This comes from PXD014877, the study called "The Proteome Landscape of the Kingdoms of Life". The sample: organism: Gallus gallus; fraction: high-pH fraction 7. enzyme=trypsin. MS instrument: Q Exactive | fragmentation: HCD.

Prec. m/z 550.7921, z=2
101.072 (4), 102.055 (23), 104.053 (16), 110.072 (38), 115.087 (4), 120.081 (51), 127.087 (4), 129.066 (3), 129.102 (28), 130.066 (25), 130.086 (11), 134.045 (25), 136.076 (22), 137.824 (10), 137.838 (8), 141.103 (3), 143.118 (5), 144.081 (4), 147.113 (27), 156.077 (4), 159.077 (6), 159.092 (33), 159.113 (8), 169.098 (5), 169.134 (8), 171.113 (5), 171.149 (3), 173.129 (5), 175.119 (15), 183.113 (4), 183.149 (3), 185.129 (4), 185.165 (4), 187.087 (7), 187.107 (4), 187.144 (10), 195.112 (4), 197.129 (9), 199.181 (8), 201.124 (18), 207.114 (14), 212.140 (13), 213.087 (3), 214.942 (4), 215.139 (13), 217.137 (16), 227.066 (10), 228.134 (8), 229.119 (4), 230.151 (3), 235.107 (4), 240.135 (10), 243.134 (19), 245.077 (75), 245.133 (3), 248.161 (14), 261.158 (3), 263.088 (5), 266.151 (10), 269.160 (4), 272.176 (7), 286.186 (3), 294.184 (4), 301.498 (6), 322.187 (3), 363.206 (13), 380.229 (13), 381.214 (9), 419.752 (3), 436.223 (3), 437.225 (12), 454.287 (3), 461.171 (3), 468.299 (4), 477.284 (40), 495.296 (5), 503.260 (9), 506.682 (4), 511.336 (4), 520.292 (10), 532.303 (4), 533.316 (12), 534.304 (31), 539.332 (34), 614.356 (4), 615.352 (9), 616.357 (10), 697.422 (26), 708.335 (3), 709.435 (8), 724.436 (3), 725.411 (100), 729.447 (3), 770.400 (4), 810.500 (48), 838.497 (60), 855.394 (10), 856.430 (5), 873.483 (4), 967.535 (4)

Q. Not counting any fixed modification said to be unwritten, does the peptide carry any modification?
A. Nope.

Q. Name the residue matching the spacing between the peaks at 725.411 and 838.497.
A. The interval measures 113.086 and matches leucine or isoleucine (L/I), residue mass 113.084.

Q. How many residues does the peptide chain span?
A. The peptide has 9 residues.

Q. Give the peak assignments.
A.
102.055  imm. E
134.045  y1+
159.092  imm. W
245.077  y2-H2O+
263.088  y2+
363.206  b6++
419.752  b7++
468.299  b4+
511.336  a5+
539.332  b5+
725.411  b6+
810.500  a7+
838.497  b7+
967.535  b8+

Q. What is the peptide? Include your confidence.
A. RPTLAWLED
Confidence: strong, 95%

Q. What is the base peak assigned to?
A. mz=725.411; ion=b6+; description=the first 6 residues (RPTLAW), charge 1+

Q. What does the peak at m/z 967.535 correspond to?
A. m/z 967.535 is due to b8+, that is, the first 8 residues (RPTLAWLE), charge 1+.